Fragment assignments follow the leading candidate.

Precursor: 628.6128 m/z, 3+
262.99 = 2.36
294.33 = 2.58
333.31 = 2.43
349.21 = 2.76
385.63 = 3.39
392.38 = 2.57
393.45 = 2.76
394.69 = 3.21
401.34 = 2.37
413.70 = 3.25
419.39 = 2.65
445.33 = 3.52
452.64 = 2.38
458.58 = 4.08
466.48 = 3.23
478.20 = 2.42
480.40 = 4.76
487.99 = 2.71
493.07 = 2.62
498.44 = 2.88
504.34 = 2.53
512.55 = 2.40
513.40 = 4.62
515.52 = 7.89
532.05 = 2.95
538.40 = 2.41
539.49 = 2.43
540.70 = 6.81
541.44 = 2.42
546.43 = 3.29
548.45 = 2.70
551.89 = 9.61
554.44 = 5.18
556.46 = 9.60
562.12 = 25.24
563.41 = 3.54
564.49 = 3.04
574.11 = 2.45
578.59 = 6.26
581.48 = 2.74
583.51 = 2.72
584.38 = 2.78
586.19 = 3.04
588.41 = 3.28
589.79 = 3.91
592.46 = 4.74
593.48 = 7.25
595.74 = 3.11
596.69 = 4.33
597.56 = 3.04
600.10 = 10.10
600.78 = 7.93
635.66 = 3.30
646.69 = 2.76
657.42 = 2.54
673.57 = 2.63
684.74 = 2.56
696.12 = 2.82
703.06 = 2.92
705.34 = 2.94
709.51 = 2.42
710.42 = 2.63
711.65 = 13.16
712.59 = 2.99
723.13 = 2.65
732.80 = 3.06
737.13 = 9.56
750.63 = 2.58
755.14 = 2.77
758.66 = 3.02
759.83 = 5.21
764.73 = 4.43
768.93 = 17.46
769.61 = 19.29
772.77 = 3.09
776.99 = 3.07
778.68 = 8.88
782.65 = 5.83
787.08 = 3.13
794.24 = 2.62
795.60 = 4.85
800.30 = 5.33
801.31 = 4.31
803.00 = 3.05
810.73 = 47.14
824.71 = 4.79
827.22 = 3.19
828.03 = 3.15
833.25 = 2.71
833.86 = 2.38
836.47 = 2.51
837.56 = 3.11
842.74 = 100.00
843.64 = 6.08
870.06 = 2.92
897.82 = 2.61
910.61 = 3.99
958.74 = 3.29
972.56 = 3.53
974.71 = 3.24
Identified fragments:
ion	m/z
y13²⁺	842.74
y13³⁺	562.12
y12²⁺	768.93
y11²⁺	711.65
y14³⁺	600.10
y9²⁺	556.46
b12-H2O²⁺	737.13
Plausible peptides:
* SIM(+15.99)DFYHHEDLSVM(+15.99)K: very strong, 99%
Theoretical neutral mass: 1882.8230 Da
Bond coverage: 5 of 14
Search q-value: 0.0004
Measured neutral mass: 1882.817 Da
Stretches of unproven order: F5-Y6, H7-K15

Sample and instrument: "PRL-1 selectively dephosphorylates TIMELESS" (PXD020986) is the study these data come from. Sampled organism(s): Drosophila melanogaster. Recorded for this sample: strain: S2; material: cells, immunoprecipitated gel band. The digesting enzyme was trypsin. Note that the data were acquired on LTQ Orbitrap Elite with CID fragmentation. Fragment masses are of low resolution, good to about 0.5 m/z.